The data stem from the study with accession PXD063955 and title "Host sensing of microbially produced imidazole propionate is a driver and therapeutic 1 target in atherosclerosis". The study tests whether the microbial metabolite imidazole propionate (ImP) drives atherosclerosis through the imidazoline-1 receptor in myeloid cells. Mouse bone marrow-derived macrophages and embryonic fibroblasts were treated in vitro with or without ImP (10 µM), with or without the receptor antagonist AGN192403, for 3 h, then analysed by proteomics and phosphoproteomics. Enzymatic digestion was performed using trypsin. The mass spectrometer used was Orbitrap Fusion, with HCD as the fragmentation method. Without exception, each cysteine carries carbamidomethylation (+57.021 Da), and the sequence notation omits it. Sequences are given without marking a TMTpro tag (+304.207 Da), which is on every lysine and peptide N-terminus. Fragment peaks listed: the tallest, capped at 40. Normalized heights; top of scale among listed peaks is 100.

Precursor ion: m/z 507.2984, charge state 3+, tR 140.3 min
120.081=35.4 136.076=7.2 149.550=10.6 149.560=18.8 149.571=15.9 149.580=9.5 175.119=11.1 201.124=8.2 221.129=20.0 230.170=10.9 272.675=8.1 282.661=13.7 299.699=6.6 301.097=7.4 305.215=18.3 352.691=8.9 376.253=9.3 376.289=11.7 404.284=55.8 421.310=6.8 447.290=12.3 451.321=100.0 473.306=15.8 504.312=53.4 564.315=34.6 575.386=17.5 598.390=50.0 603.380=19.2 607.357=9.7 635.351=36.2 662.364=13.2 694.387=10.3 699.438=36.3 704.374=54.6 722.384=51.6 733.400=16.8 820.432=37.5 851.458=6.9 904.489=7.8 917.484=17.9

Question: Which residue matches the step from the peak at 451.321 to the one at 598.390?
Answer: The two peaks differ by 147.069; this matches phenylalanine (F), residue mass 147.068.

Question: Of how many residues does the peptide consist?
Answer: Residue count: 8.

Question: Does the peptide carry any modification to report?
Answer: No, nothing to report.

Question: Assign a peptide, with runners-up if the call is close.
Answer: VCASVTFK (0.99)

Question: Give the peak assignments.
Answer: 451.321 y1, 404.284 b1, 704.374 b4-H2O, 722.384 b4, 598.390 y2, 699.438 y3, 635.351 b3, 120.081 immonium F, 564.315 b2, 305.215 cleaved tag, 376.289 a1, 694.387 a4, 607.357 a3, 201.124 internal VT, 904.489 b6-H2O, 299.699 y2²⁺
Probable second peptide in the scan: AAGVPSASITWR, 3+, precursor 507.29. Ions: 175.119 y1, 447.290 b2, 504.312 b3, 603.380 b4, 662.364 y5, 733.400 y6, 820.432 y7, 917.484 y8